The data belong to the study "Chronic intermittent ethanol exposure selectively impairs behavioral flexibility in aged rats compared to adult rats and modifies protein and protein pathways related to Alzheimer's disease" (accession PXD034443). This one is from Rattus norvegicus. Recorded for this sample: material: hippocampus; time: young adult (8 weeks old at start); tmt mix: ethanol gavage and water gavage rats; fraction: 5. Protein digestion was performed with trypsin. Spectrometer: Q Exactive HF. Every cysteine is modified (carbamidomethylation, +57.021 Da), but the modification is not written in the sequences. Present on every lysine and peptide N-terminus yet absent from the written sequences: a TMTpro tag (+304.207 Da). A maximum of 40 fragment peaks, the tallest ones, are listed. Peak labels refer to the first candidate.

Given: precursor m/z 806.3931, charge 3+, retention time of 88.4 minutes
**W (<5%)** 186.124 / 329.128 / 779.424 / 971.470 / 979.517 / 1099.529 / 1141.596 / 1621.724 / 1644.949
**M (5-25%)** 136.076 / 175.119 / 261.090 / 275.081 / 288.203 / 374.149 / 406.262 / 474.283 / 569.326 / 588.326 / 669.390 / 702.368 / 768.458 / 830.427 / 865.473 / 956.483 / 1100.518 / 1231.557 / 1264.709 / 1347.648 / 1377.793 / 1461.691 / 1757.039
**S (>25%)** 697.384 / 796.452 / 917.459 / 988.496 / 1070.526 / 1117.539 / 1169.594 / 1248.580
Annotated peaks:
175.12	y1 +R
288.20	y2 +L
474.28	y3 +W
588.33	y4 +N
702.37	y5 +N
830.43	y6 +Q
917.46	y7 +S
988.50	y8 +A
1117.54	y9 +E
1248.58	y10 +M
1347.65	y11 +V
1461.69	y12 +N
1621.72	y13 +C
406.26	b1 +T
569.33	b2 +Y
697.38	b3 +Q
796.45	b4 +V
956.48	b5 +C
1070.53	b6 +N
1169.59	b7 +V
971.47	y8-17
1099.53	y9-18
1100.52	y9-17
1231.56	y10-17
779.42	b4-17
669.39	a3
768.46	a4
1141.60	a7
261.09	ME internal
275.08	CN internal
374.15	VCN internal
136.08	imm Y
Interpretation: TYQVCNVMEASQNNWLR
Posterior probability: 99%
Modified residues: only the fixed ones; Calculated monoisotopic mass: 2416.1588 Da; Intensity explained: 92%; Backbone bonds with an ion: 16 of 16